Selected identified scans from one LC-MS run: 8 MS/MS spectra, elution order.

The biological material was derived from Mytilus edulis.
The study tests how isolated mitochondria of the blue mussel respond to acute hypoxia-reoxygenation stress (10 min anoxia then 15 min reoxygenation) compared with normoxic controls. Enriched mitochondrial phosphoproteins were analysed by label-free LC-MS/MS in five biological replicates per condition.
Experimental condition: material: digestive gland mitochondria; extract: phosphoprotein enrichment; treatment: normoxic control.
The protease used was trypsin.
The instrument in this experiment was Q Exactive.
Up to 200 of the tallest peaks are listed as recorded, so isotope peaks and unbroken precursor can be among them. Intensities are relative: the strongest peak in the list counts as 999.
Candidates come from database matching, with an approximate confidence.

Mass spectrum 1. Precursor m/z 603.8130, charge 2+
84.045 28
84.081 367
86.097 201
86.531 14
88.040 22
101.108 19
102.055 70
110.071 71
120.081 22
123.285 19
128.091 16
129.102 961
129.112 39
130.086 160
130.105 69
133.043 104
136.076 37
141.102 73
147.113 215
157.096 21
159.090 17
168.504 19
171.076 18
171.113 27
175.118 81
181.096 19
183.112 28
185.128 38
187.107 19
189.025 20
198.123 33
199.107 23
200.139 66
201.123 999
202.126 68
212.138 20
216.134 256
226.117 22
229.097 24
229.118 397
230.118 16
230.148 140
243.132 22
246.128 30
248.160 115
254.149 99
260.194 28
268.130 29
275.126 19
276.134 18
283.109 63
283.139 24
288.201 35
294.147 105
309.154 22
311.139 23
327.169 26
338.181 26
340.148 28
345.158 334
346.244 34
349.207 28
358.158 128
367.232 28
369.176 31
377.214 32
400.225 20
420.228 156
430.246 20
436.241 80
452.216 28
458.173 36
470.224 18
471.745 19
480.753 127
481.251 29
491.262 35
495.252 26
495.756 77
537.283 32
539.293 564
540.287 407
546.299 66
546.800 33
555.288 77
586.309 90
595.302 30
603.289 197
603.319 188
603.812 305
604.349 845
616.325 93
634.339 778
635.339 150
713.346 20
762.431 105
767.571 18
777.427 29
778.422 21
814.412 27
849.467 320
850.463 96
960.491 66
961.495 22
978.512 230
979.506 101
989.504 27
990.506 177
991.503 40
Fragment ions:
147.113 y1 +K
248.160 y2 +T
349.207 y3 +T
436.241 y4 +S
537.283 y5 +T
634.339 y6 +P
762.431 y7 +K
849.467 y8 +S
978.512 y9 +E
546.299 y10^2 +L
229.118 b2 +DL
358.158 b3 +E
129.102 y1-H2O
130.086 y1-NH3
230.148 y2-H2O
616.325 y6-H2O
960.491 y9-H2O
480.753 y9-H2O^2
340.148 b3-H2O
88.040 a1
201.123 a2
595.302 parent-NH3^2
603.812 parent^2
171.113 int PT-CO
181.096 int PT-H2O
198.123 int SK-H2O
199.107 int PT
216.134 int SK
243.132 int LE
84.045 imm. E-H2O
84.081 imm. K-NH3
86.097 imm. L/I
101.108 imm. K
102.055 imm. E
130.105 y1-H2O iso1
202.126 a2 iso1
481.251 y9-H2O^2 iso1
546.800 y10^2 iso1
635.339 y6 iso1
961.495 y9-H2O iso1
Matches: {"DLESKPTSTTK": "near certain, 99%"}

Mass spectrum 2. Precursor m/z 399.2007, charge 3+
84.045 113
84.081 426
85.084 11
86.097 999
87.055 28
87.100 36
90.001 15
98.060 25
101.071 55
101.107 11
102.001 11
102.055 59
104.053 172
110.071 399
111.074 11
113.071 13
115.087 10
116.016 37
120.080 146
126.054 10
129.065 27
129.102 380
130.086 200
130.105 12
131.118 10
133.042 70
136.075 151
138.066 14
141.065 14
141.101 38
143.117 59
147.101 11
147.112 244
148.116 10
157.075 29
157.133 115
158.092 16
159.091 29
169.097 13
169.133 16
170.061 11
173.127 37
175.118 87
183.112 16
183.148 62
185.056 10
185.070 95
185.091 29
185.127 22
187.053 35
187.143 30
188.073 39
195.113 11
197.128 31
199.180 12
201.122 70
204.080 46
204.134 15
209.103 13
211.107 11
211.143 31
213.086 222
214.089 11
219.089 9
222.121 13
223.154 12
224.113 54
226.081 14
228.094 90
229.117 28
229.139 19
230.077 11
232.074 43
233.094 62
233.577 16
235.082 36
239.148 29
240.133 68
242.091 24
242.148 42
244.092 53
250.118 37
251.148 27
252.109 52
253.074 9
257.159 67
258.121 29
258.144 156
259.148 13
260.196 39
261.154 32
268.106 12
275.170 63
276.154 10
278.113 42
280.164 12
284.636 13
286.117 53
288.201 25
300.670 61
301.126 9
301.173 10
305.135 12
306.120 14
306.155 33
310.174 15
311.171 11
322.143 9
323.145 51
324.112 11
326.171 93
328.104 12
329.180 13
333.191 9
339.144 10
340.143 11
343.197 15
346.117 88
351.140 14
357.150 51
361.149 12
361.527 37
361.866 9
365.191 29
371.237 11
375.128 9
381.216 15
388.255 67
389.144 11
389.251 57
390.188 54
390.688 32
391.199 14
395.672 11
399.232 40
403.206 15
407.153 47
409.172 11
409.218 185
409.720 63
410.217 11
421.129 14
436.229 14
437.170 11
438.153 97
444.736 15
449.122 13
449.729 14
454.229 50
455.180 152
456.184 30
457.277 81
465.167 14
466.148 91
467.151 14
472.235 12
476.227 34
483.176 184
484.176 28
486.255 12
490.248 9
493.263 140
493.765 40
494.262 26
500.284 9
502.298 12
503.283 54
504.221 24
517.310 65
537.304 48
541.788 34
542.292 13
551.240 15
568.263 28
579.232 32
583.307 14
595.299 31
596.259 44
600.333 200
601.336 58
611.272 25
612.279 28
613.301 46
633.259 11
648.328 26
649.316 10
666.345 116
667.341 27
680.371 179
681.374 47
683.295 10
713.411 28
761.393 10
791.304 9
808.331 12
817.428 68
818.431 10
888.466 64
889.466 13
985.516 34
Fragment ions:
147.112 y1 +K
275.170 y2 +Q
388.255 y3 +I
503.283 y4 +D
600.333 y5 +P
300.670 y5^2
713.411 y6 +L
232.074 b2 +C[Carbamidomethyl]A
346.117 b3 +N
483.176 b4 +H
242.091 b4^2
596.259 b5 +L
808.331 b7 +PD
129.102 y1-H2O
130.086 y1-NH3
257.159 y2-H2O
258.144 y2-NH3
486.255 y4-NH3
583.307 y5-NH3
328.104 b3-H2O
465.167 b4-H2O
466.148 b4-NH3
233.577 b4-NH3^2
579.232 b5-NH3
791.304 b7-NH3
395.672 b7-H2O^2
133.042 a1
204.080 a2
455.180 a4
568.263 a5
323.145 int ANH
326.171 int LPD
365.191 int NHL
436.229 int ANHL
454.229 int PDIQ
84.045 imm. Q-NH3
84.081 imm. K-NH3
86.097 imm. L/I
87.055 imm. N
101.071 imm. Q
101.107 imm. K
110.071 imm. H
85.084 imm. K-NH3 iso1
87.100 imm. L/I iso1
111.074 imm. H iso1
130.105 y1-H2O iso1
148.116 y1 iso1
259.148 y2-NH3 iso1
301.173 y5^2 iso1
456.184 a4 iso1
467.151 b4-NH3 iso1
484.176 b4 iso1
601.336 y5 iso1
Matches: {"C[Carbamidomethyl]ANHLPDIQK": "near certain, 99%"}

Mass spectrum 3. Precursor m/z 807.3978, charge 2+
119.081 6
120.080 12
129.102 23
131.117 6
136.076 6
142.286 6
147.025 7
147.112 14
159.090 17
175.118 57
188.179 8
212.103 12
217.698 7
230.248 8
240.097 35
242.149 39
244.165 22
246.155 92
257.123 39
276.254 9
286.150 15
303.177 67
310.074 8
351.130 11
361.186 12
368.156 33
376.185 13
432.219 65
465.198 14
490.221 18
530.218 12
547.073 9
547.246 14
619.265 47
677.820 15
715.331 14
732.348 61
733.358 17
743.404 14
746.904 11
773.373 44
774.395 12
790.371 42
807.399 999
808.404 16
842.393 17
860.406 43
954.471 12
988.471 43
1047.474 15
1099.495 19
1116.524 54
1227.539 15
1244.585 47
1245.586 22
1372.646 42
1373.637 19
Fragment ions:
175.118 y1 +R
246.155 y2 +A
361.186 y3 +D
490.221 y4 +E
619.265 y5 +E
732.348 y6 +L
860.406 y7 +Q
988.471 y8 +Q
1116.524 y9 +Q
1244.585 y10 +Q
1372.646 y11 +Q
242.149 b2 +LQ
715.331 y6-NH3
842.393 y7-H2O
1099.495 y9-NH3
1227.539 y10-NH3
677.820 y11-H2O^2
807.399 parent^2
257.123 int QQ
1245.586 y10 iso1
Matches: {"LQQQQQQLEEDAR": "near certain, 99%"}

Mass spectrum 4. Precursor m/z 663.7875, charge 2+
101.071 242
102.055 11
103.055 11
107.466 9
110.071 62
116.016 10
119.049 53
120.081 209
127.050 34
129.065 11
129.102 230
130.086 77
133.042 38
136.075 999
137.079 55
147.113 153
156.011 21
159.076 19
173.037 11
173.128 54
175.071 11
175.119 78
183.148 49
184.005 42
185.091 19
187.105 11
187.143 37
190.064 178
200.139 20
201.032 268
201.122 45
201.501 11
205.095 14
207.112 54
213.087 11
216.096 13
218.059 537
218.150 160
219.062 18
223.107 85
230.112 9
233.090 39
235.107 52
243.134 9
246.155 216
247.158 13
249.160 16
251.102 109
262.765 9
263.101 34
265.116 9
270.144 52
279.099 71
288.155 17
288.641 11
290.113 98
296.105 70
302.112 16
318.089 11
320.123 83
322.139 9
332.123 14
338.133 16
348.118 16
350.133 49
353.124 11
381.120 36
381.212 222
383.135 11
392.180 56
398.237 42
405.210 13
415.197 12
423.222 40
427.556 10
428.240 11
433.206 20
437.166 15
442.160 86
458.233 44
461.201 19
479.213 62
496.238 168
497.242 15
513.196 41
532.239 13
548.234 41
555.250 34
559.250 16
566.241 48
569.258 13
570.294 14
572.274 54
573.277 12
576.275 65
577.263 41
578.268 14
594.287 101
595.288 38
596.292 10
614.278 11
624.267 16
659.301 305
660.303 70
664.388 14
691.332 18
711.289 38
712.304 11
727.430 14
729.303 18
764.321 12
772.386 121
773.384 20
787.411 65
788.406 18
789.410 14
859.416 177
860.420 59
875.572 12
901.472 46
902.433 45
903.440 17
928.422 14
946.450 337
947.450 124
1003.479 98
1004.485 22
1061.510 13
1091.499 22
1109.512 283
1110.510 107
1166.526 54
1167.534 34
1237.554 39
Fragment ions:
147.113 y1 +K
218.150 y2 +A
381.212 y3 +Y
496.238 y4 +D
659.301 y5 +Y
772.386 y6 +I
859.416 y7 +S
946.450 y8 +S
1109.512 y9 +Y
218.059 b2 +GC[Carbamidomethyl]
381.120 b3 +Y
129.102 y1-H2O
130.086 y1-NH3
200.139 y2-H2O
201.122 y2-NH3
479.213 y4-NH3
1091.499 y9-H2O
190.064 a2
353.124 a3
175.071 int SS
207.112 int YA-CO
223.107 int YS-CO
233.090 int YS-H2O
235.107 int YA
251.102 int YS
270.144 int SSI-H2O
288.155 int SSI
320.123 int YSS-H2O
338.133 int YSS
350.133 int DYA
392.180 int IYD
442.160 int YDY
513.196 int YDYA
133.042 imm. C(cam)
136.075 imm. Y
137.079 imm. Y iso1
219.062 b2 iso1
497.242 y4 iso1
660.303 y5 iso1
773.384 y6 iso1
860.420 y7 iso1
947.450 y8 iso1
1110.510 y9 iso1
Matches: {"GC[Carbamidomethyl]YSSIYDYAK": "near certain, 99%"}
Apparently also in the isolation window: KYTNSPPIFDSYAYTDSKNPDAR/4 at m/z 663.32, with y1 175.119, y2 246.155, y4 458.233, y5 572.274, b5 594.287, b8 901.472, y8 902.433, y9 1003.479

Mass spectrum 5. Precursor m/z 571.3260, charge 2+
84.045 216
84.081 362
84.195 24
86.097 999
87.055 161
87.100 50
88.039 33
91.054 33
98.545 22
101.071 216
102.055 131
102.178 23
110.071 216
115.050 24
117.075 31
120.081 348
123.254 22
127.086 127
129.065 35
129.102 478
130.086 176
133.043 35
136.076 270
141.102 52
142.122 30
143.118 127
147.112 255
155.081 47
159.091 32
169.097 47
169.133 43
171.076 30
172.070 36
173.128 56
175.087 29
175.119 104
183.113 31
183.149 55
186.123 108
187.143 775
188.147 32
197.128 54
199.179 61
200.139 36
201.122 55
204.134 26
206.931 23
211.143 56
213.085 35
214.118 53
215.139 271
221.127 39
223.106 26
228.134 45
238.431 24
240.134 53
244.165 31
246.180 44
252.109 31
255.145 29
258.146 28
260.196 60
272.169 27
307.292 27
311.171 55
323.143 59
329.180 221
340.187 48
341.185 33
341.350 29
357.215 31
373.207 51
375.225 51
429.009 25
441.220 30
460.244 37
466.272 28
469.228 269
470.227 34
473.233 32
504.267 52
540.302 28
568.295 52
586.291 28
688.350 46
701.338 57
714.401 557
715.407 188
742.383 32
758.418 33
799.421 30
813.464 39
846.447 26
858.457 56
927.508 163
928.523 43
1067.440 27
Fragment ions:
147.112 y1 +K
246.180 y2 +V
375.225 y3 +E
504.267 y4 +E
714.401 y6 +PL
813.464 y7 +V
927.508 y8 +N
215.139 b2 +TL
329.180 b3 +N
129.102 y1-H2O
130.086 y1-NH3
357.215 y3-H2O
197.128 b2-H2O
311.171 b3-H2O
187.143 a2
183.149 int PL-CO
186.123 int NV-CO
200.139 int LN-CO
211.143 int PL
214.118 int NV
228.134 int LN
340.187 int PLE
469.228 int PLEE
568.295 int PLEEV
84.045 imm. E-H2O
84.081 imm. K-NH3
86.097 imm. L/I
87.055 imm. N
102.055 imm. E
87.100 imm. L/I iso1
188.147 a2 iso1
470.227 int PLEE iso1
715.407 y6 iso1
Matches: {"TLNVPLEEVK": "near certain, 99%"}

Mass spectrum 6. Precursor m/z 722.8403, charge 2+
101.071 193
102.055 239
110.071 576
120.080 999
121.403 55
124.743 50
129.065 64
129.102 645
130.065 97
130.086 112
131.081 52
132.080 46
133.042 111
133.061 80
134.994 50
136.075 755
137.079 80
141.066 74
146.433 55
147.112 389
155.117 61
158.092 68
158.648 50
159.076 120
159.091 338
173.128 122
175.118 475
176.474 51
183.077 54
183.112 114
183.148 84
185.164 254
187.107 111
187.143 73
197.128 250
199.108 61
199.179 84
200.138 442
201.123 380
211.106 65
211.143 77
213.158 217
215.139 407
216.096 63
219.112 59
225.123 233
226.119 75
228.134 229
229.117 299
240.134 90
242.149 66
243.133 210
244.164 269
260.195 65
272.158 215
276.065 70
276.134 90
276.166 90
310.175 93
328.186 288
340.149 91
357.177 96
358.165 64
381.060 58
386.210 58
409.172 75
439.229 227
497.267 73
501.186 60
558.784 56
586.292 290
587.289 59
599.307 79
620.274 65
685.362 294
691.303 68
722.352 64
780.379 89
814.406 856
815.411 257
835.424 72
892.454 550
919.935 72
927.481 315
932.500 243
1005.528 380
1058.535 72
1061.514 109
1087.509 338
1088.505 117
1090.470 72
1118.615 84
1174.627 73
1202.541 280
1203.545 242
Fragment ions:
175.118 y1 +R
276.166 y2 +T
439.229 y3 +Y
586.292 y4 +F
685.362 y5 +V
814.406 y6 +E
927.481 y7 +I
1087.509 y8 +C[Carbamidomethyl]
1202.541 y9 +D
243.133 b2 +EL
358.165 b3 +D
158.092 y1-NH3
225.123 b2-H2O
340.149 b3-H2O
102.055 a1
215.139 a2
120.080 imm. F
133.042 imm. C(cam)
136.075 imm. Y
137.079 imm. Y iso1
815.411 y6 iso1
1088.505 y8 iso1
1203.545 y9 iso1
Matches: {"ELDC[Carbamidomethyl]IEVFYTR": "near certain, 99%"}

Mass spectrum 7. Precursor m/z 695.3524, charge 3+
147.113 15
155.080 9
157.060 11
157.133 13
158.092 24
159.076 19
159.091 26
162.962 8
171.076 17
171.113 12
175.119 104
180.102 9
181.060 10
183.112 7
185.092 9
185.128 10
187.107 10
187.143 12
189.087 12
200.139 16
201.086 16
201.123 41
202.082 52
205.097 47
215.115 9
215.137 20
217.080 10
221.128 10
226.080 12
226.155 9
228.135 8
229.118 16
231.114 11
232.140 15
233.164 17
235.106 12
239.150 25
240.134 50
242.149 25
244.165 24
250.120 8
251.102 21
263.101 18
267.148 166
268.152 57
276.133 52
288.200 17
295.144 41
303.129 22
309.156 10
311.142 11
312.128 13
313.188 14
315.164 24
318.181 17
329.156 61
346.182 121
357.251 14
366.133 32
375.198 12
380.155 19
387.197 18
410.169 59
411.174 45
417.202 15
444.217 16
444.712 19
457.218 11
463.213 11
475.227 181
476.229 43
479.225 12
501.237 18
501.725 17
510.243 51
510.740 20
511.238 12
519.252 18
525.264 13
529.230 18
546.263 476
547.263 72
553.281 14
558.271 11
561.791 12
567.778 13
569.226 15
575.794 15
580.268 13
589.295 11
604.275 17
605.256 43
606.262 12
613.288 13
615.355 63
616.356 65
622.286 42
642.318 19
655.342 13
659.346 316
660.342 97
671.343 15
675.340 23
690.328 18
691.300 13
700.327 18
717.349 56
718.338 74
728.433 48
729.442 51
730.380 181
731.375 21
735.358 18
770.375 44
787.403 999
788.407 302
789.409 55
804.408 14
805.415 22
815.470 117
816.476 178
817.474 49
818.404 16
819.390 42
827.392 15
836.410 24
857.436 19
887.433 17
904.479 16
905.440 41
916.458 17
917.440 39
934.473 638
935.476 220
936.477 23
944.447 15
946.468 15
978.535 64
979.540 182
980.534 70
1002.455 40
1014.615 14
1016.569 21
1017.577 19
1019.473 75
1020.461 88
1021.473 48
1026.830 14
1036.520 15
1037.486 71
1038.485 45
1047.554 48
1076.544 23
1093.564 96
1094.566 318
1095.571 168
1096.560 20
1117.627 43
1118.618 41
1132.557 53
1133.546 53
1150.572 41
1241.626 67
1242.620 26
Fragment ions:
175.119 y1 +R
232.140 y2 +G
346.182 y3 +N
475.227 y4 +E
546.263 y5 +A
659.346 y6 +L
730.380 y7 +A
787.403 y8 +G
934.473 y9 +F
1047.554 y10 +L
675.340 y13^2 +TSN
622.286 b5
735.358 b6 +L
836.410 b7 +T
1037.486 b9 +SN
519.252 b9^2
1150.572 b10 +L
575.794 b10^2
805.415 b15^2
158.092 y1-NH3
215.115 y2-NH3
329.156 y3-NH3
457.218 y4-H2O
529.230 y5-NH3
642.318 y6-NH3
770.375 y8-NH3
916.458 y9-H2O
917.440 y9-NH3
239.150 b2-H2O
240.134 b2-NH3
604.275 b5-H2O
605.256 b5-NH3
303.129 b5-NH3^2
717.349 b6-H2O
718.338 b6-NH3
818.404 b7-H2O
819.390 b7-NH3
905.440 b8-H2O
1019.473 b9-H2O
1020.461 b9-NH3
510.243 b9-H2O^2
1132.557 b10-H2O
1133.546 b10-NH3
946.468 b18-H2O^2
157.133 int AL-CO
171.076 int TS-H2O
185.128 int AL
187.143 int LT-CO
189.087 int TS
200.139 int NL-CO
201.086 int AE
201.123 int DL-CO
202.082 int SN
205.097 int FG
215.137 int LT
228.135 int NL
229.118 int DL
242.149 int GAL
251.102 int YS
276.133 int FGA
313.188 int GALA
315.164 int SNL
318.181 int LFG
476.229 y4 iso1
547.263 y5 iso1
606.262 b5-NH3 iso1
788.407 y8 iso1
789.409 y8 iso2
935.476 y9 iso1
936.477 y9 iso2
1021.473 b9-NH3 iso1
1038.485 b9 iso1
Matches: {"QKYSDLTSNLFGALAENGR": "near certain, 99%"}
Apparently also in the isolation window: FFDYSINNVLR/2 at m/z 694.36, with y2 288.200, b2 295.144, b3 410.169, y5 615.355, y7 815.470, y8 978.535, y9 1093.564

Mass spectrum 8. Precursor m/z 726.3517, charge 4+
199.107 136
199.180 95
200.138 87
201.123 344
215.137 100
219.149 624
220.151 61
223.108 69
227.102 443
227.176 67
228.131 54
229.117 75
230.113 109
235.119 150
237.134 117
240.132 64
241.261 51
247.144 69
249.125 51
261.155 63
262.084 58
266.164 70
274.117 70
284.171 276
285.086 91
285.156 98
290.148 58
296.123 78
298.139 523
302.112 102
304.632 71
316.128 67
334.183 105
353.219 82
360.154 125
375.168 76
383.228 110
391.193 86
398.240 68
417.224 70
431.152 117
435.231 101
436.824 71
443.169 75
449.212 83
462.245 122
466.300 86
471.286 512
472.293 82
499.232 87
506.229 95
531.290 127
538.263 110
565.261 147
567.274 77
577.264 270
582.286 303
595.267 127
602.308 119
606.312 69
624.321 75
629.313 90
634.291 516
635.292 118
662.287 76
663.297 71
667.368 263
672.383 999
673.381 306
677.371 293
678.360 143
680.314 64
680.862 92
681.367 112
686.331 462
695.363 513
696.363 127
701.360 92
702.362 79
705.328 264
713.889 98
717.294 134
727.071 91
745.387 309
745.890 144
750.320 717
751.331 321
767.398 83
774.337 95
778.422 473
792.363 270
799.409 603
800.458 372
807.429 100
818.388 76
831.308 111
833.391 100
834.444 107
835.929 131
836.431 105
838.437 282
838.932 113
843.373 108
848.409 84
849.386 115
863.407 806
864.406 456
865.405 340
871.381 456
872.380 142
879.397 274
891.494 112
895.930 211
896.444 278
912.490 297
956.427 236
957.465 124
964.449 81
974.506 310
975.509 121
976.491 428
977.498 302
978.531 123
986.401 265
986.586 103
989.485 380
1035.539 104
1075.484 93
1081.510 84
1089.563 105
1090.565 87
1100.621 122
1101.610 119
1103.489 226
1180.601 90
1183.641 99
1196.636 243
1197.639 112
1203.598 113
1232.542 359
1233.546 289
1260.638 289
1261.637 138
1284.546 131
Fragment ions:
284.171 y2 +HK
750.320 y6
863.407 y7 +I
976.491 y8 +I
1089.563 y9 +L
1203.598 y10 +N
602.308 y10^2
1260.638 y11 +G
835.929 y15^2
247.144 b2 +FV
695.363 b6
956.427 b8 +TC[Carbamidomethyl]
1103.489 b9 +F
1232.542 b10 +E
799.409 y7-CH4SO
912.490 y8-CH4SO
1196.636 y11-CH4SO
678.360 y12-H2O^2
713.889 y13-H2O^2
219.149 a2
285.156 int LGN
298.139 int PEA
334.183 int PHV
398.240 int LGNL
435.231 int PHVT
449.212 int VDPH
582.286 int PEALGN
595.267 int PHVTC[Carbamidomethyl]
220.151 a2 iso1
696.363 b6 iso1
836.431 y15^2 iso1
864.406 y7 iso1
865.405 y7 iso2
977.498 y8 iso1
1090.565 y9 iso1
1197.639 y11-CH4SO iso1
1233.546 b10 iso1
1261.637 y11 iso1
Matches: {"FVDPHVTC[Carbamidomethyl]FEPEALGNLIIGM[Oxidation]DFHK": "very likely, 90%"}